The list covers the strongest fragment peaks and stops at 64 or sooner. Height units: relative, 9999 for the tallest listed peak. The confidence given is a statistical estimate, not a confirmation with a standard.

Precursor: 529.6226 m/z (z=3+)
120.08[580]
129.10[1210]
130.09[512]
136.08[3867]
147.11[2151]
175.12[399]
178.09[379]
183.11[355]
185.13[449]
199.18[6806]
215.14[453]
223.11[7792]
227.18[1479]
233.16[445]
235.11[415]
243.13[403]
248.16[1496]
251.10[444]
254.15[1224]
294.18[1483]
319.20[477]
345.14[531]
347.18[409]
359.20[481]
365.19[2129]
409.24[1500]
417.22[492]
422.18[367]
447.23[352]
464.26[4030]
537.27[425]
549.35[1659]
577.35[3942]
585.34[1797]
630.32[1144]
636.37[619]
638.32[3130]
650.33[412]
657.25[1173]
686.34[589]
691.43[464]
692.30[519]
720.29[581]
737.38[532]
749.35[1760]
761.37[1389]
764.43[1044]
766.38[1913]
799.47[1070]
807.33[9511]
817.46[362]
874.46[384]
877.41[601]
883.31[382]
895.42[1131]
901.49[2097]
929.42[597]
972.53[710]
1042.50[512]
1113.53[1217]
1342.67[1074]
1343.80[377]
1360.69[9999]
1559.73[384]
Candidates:
1) LITGTEAHQFGLATK (high, 99%)
Calculated mass: 1585.8464 Da
Precursor error: -0.3 ppm
Share of listed intensity explained: 33%
Bonds covered: 10 of 14
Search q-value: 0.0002
Protein's organism: Trichoplusia ni
Observed mass: 1585.846 Da
Residues the ladder does not order: G4-E6, F10-L12
What each peak is:
147.11 y1 +K
248.16 y2 +T
319.20 y3 +A
636.37 y6 +FGL
764.43 y7 +Q
901.49 y8 +H
972.53 y9 +A
630.32 y12(2+) +GTE
1360.69 y13 +T
737.38 y14(2+) +I
227.18 b2 +LI
129.10 y1-H2O
130.09 y1-NH3
1342.67 y13-H2O
199.18 a2
120.08 immonium F

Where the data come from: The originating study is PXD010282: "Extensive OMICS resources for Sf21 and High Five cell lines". Organisms in this study: Spodoptera frugiperda and Trichoplusia ni. Experimental condition: strain: High Five; material: cells; extract: tryptic peptides, high pH reversed-phase prefractionated; method: MaxQuant Andromeda peak list, HCD FTMS. Enzymatic digestion was performed using trypsin. Where isotope peaks gave a fragment's charge, it was converted to its singly charged m/z.